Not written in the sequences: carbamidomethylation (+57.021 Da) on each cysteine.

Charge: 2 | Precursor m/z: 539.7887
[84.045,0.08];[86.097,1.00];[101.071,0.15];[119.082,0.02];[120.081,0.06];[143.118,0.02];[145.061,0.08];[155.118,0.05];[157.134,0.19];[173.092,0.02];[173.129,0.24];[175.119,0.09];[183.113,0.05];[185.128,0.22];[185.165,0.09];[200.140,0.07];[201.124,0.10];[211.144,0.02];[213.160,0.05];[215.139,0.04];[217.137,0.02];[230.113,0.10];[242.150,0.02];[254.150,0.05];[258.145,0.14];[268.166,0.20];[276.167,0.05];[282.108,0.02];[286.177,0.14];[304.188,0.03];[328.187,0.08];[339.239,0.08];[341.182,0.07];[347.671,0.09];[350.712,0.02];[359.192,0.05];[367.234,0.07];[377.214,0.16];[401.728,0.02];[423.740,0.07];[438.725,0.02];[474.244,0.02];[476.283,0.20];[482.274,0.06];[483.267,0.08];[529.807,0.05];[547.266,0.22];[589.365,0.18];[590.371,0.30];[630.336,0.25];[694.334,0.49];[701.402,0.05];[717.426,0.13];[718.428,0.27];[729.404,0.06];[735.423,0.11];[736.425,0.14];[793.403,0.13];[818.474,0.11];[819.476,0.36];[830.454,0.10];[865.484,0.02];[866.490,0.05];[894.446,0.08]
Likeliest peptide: LATVFGM(ox)APR (very high)
Molecular formula: C48H79N13O13S | Monoisotopic mass: 1077.5641 Da | Precursor error: -1.2 ppm | Explained intensity: 46% | Protein: HrEpiB (sll0576, P74729) | Residues: 166-175 | Neutral mass: 1077.563 Da | Order not fixed by the main ion series: L1-A2, G6-P9
Fragment matches: 175.119 is y1 +R, 547.266 is y5, 694.334 is y6 +F, 347.671 is y6++, 793.403 is y7 +V, 894.446 is y8 +T, 185.128 is b2 +LA, 286.177 is b3 +T, 483.267 is y5-CH4SO, 630.336 is y6-CH4SO, 729.404 is y7-CH4SO, 830.454 is y8-CH4SO, 438.725 is y8-H2O++, 474.244 is y9-H2O++, 268.166 is b3-H2O, 367.234 is b4-H2O, 157.134 is a2, 86.097 is imm(L/I), 120.081 is imm(F)

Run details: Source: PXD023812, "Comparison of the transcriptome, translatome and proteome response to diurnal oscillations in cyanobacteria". The sample was sourced from Synechocystis sp. PCC 6803 substr. GT-I. Sample details: strain: PCC 6803 substrain GT-I; material: cells; medium: BG-11; setting: turbidostat photobioreactor, artificial day-night light regime, 7% CO2. Digestion was done with trypsin. Acquisition details: instrument Q Exactive HF, fragmentation HCD.